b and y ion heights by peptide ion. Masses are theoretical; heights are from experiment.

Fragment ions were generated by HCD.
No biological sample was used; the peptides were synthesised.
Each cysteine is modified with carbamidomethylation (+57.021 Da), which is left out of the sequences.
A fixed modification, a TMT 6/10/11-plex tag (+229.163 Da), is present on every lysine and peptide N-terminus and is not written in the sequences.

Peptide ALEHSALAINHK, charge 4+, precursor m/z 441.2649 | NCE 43
257.171 27 y2 2+
301.207 66 b1
314.192 7 y3 2+
340.700 68 b4 2+
376.276 93 y1
384.216 69 b5 2+
406.253 4 y5 2+
414.291 61 b2
419.735 38 b6 2+
476.277 8 b7 2+
511.795 2 b8 2+
513.335 25 y2
543.334 100 b3
610.359 10 y9 2+
627.378 13 y3
680.393 4 b4
740.462 3 y4
767.425 2 b5
811.499 2 y5
838.462 2 b6

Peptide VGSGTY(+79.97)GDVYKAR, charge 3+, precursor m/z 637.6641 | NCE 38
175.119 23 y1
246.156 7 y2
302.211 5 y3 2+
329.239 18 b1
383.742 12 y4 2+
386.260 10 b2
433.276 100 y5 2+
473.292 11 b3
490.790 2 y6 2+
519.301 3 y7 2+
530.314 8 b4
603.414 2 y3
631.361 10 b5
640.816 2 y8 2+
691.339 3 y9 2+
719.850 6 y10 2+
763.366 4 y11 2+
766.477 4 y4
791.877 17 y12 2+
833.418 5 b11 2+
865.546 3 y5
868.937 9 b12 2+
874.391 1 b6
931.412 2 b7
1037.594 2 y7
1046.439 17 b8
1145.508 1 b9

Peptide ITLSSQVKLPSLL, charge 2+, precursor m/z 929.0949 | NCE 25
343.254 16 b1
429.271 14 y4
444.302 6 b2
542.355 4 y5
557.386 9 b3
644.418 7 b4
658.421 20 b8 2+
714.963 100 b9 2+
731.450 2 b5
763.490 3 b10 2+
807.006 20 b11 2+
859.509 5 b6
863.548 47 b12 2+
899.613 12 y6
958.577 10 b7
998.681 5 y7
1126.740 2 y8
1213.772 4 y9
1300.804 5 y10
1315.835 3 b8
1413.888 2 y11
1428.919 6 b9
1514.936 6 y12

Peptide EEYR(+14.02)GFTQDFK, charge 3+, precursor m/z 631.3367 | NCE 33
359.213 8 b1
376.276 21 y1
383.718 3 y4 2+
411.221 10 b4 2+
434.242 2 y5 2+
439.732 5 b5 2+
488.255 33 b2
513.266 3 b6 2+
523.344 79 y2
563.790 5 b7 2+
621.346 4 y8 2+
627.819 11 b8 2+
638.371 34 y3
685.333 100 b9 2+
702.877 38 y9 2+
758.867 5 b10 2+
766.430 15 y4
767.399 11 y10 2+
1369.659 3 b9

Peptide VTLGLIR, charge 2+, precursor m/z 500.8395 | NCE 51
175.119 100 y1
288.203 8 y2
329.239 50 b1
430.286 70 b2
458.309 6 y4
543.370 33 b3
571.393 5 y5
600.392 76 b4
672.440 7 y6
713.476 4 b5

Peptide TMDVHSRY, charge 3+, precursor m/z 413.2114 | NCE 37
182.081 2 y1
281.640 27 y4 2+
331.174 3 y5 2+
331.218 20 b1
338.182 3 y2
425.214 45 y3
462.258 16 b2
562.273 30 y4
577.285 100 b3
661.342 4 y5
676.354 6 b4
776.369 4 y6
907.409 2 y7

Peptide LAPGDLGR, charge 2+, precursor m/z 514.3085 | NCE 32
175.119 17 y1
232.140 2 y2
343.254 25 b1
345.224 100 y3
414.291 32 b2
568.366 2 b4
614.326 18 y6
683.393 81 b5
685.363 19 y7
796.477 8 b6
853.498 8 b7

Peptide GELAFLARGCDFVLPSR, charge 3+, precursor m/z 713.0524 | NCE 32
175.119 22 y1
262.151 1 y2
287.192 2 b1
359.204 19 y3
416.234 7 b2
472.288 7 y4
529.318 4 b3
544.327 13 b8 2+
571.356 4 y5
572.837 1 b9 2+
600.355 12 b4
603.806 1 y10 2+
639.325 2 y11 2+
652.853 2 b10 2+
695.867 2 y12 2+
710.366 100 b11 2+
718.425 43 y6
747.424 16 b5
769.401 1 y13 2+
783.900 13 b12 2+
804.919 4 y14 2+
833.452 21 y7
860.508 5 b6
889.977 25 b14 2+
925.983 1 y16 2+
931.545 3 b7
982.019 8 b16 2+
1050.504 8 y9

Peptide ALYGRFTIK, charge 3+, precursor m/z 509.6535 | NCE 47
301.207 77 b1
376.276 100 y1
395.742 14 b5 2+
414.291 84 b2
475.803 5 y6 2+
489.360 40 y2
519.800 4 b7 2+
557.335 4 y7 2+
576.342 2 b8 2+
577.355 32 b3
590.407 28 y3
613.877 3 y8 2+
634.376 20 b4
737.476 13 y4

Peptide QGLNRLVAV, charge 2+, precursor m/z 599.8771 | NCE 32
189.123 25 y2
358.229 50 b1
399.743 75 b5 2+
456.285 25 b6 2+
505.819 100 b7 2+
541.338 100 b8 2+
841.525 25 y8

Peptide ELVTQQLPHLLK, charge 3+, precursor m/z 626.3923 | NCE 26
359.213 3 b1
370.255 9 y4 2+
376.276 18 y1
418.781 100 y5 2+
472.297 3 b2
475.323 8 y6 2+
489.360 40 y2
539.353 2 y7 2+
571.365 21 b3
602.444 29 y3
638.367 37 b9 2+
653.906 3 y9 2+
672.413 11 b4
694.909 30 b10 2+
703.440 2 y10 2+
739.503 14 y4
751.451 12 b11 2+
759.982 5 y11 2+
800.472 15 b5
836.556 73 y5
928.530 36 b6
949.640 2 y6
1041.614 51 b7

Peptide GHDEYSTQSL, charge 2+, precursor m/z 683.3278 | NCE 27
132.102 6 y1
219.134 26 y2
347.193 15 y3
416.195 34 b5 2+
448.240 6 y4
459.711 31 b6 2+
510.235 16 b7 2+
535.272 5 y5
539.278 14 b3
574.265 100 b8 2+
617.781 86 b9 2+
668.320 24 b4
831.383 40 b5
918.415 30 b6
1019.463 34 b7
1147.522 12 b8

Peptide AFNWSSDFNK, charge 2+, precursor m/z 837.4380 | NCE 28
301.207 51 b1
376.276 37 y1
448.276 38 b2
490.319 19 y2
562.319 45 b3
637.387 100 y3
748.398 30 b4
752.414 12 y4
835.430 22 b5
839.446 28 y5
922.462 7 b6
926.478 48 y6
1037.489 67 b7
1112.557 22 y7
1184.557 9 b8
1226.600 22 y8
1298.600 12 b9
1373.669 21 y9